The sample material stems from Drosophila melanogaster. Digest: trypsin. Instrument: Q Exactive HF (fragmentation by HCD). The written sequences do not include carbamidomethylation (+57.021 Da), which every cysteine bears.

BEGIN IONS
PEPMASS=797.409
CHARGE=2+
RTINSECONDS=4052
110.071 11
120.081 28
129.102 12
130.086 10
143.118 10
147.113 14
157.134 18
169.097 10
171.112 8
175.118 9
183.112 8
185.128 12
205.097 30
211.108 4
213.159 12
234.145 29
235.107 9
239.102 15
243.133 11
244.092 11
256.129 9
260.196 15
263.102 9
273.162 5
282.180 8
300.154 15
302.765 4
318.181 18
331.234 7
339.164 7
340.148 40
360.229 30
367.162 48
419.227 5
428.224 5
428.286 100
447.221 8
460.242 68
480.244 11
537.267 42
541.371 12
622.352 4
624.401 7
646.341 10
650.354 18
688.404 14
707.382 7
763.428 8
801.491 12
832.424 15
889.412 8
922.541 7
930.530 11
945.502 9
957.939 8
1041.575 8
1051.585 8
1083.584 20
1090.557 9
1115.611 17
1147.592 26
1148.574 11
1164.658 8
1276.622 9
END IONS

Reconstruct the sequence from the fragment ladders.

The neutral mass is 1592.803 Da for the 2+ precursor at m/z 797.409.

y fragments, read from the C-terminus, starting with one water and one proton (19.018):
y1 147.113: +128.095 = K
y2 260.196: +113.083 = L/I
y3 331.234: +71.038 = A
y4 428.286: +97.052 = P
y5 541.371: +113.085 = L/I
y6 688.404: +147.033 = M(+15.99)
y7 801.491: +113.087 = L/I
y8 930.530: +129.039 = E
y9 1090.557: +160.027 = C(+57.02)
y10 1147.592: +57.035 = G
y11 1276.622: +129.030 = E
Interval from the last y ion to the full peptide (MH+): 317.19 = a stretch that the mass alone does not identify

The b ions, taken from the N-terminus, build up from a proton (1.007):
b2 205.097: +204.090 = possibly F + G
b3 318.181: +113.084 = L/I
b4 447.221: +129.040 = E

What the steps support is [204.090]LEGCELM[+15.9949]LPALK; they leave the rest open. L = Leu or Ile.

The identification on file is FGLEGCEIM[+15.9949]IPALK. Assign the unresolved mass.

FG weighs 204.090, for the gap of 204.090.
The whole peptide comes to 1592.794 Da, against 1592.803 measured.

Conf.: 99%
Peak annotations: 120.081 = immonium F, 129.102 = y1-H2O, 130.086 = y1-NH3, 147.113 = y1, 205.097 = b2, 260.196 = y2, 282.180 = internal-IPA, 300.154 = internal-GLE, 318.181 = b3, 331.234 = y3, 419.227 = a4, 428.286 = y4, 447.221 = b4, 537.267 = y9-NH3(2+), 541.371 = y5, 688.404 = y6, 801.491 = y7, 930.530 = y8, 1083.584 = y10-CH4SO, 1090.557 = y9, 1147.592 = y10, 1276.622 = y11